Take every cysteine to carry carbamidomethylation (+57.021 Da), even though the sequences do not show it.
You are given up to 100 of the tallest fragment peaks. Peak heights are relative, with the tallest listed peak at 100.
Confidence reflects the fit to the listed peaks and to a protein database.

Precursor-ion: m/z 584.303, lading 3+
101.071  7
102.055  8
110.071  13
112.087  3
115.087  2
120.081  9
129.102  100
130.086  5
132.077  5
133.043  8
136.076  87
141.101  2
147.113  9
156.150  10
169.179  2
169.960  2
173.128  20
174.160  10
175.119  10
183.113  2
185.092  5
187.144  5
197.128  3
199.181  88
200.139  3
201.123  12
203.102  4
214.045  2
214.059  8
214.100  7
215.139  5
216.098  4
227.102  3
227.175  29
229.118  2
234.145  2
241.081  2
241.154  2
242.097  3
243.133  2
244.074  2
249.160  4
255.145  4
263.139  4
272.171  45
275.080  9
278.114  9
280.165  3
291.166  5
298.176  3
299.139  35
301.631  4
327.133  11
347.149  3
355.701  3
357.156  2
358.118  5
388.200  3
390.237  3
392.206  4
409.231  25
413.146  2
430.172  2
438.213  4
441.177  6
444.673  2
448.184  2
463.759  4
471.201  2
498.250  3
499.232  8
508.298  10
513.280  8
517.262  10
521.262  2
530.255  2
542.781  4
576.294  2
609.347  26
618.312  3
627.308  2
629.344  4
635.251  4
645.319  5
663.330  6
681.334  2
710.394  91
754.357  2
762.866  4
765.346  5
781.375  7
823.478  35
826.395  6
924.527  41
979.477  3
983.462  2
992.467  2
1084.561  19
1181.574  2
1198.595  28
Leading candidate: LIYYNCTITTVHPR
Chance of being right: 99%
Modified residues: only the fixed ones
Chemical formula: C79H123N21O22S
Share of listed intensity explained: 67%
Bond coverage: 12 of 13
Identified fragments:
- imm. H, 110.071
- imm. R-17, 112.087
- imm. C(cam), 133.043
- imm. Y, 136.076
- internal TV-28, 173.128
- y1, 175.119
- internal TV-18, 183.113
- internal TT-18, 185.092
- internal TI-28, 187.144
- internal TI-18, 197.128
- a2, 199.181
- internal TV, 201.123
- internal TT, 203.102
- internal TI, 215.139
- b2, 227.175
- y2-17, 255.145
- y2, 272.171
- internal NC, 275.080
- internal YN, 278.114
- internal YY-28, 299.139
- internal YY, 327.133
- y6^2, 355.701
- b3, 390.237
- y3-17, 392.206
- y3, 409.231
- internal YYN, 441.177
- y4, 508.298
- y9^2, 542.781
- y5, 609.347
- y11^2, 681.334
- y6, 710.394
- y12-17^2, 754.357
- y12^2, 762.866
- y7, 823.478
- y8, 924.527
- y9, 1084.561
- y10-17, 1181.574
- y10, 1198.595

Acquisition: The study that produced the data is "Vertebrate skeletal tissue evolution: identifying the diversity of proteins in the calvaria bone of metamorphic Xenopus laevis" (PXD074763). The sample was prepared from Xenopus laevis. The sample: material: calvaria bone (frontoparietal); time: stage NF60 (metamorphic tadpole). Proteolysis was carried out with trypsin. Recorded on Q Exactive HF-X. Fragments with a clear isotope pattern were recalculated as singly charged ions.